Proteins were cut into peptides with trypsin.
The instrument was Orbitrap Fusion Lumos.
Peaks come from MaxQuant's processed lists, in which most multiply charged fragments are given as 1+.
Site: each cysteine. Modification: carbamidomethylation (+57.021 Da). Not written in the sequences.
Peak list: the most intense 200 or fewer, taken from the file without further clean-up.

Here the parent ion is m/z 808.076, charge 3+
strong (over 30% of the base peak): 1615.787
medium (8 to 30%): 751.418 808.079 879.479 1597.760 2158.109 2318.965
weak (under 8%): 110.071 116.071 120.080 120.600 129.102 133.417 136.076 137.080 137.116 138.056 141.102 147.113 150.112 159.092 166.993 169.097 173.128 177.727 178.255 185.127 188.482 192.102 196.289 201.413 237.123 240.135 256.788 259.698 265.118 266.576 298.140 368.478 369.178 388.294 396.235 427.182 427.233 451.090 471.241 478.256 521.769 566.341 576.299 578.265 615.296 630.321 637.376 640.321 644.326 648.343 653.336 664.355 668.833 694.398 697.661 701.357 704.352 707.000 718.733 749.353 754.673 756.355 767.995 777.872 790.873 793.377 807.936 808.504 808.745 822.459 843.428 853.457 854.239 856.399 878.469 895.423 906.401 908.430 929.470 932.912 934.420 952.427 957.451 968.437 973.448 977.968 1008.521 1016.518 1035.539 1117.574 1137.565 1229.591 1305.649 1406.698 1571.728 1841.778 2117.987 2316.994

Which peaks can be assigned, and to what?
396.235 y4
566.341 y6
637.376 y7
694.398 y8
751.418 y9
822.459 y10
879.479 y11
1008.521 y12
1137.565 y13
1305.649 y15
653.336 y15^2+
1406.698 y16
878.469 y19^2+
2158.109 y23
265.118 b2
1016.518 b9
1117.574 b10
957.451 b20^2+
137.116 y1-H2O
644.326 y15-H2O^2+
578.265 b5-H2O
237.123 a2
808.079 precursor^3+
298.140 PAE internal
427.182 PAEE internal
110.071 immonium H
136.076 immonium Y
137.080 immonium Y iso1

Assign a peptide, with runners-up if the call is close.
YTPAYAHLVTPAEEGAGGAGLGPSK(+8) (confidence 99%)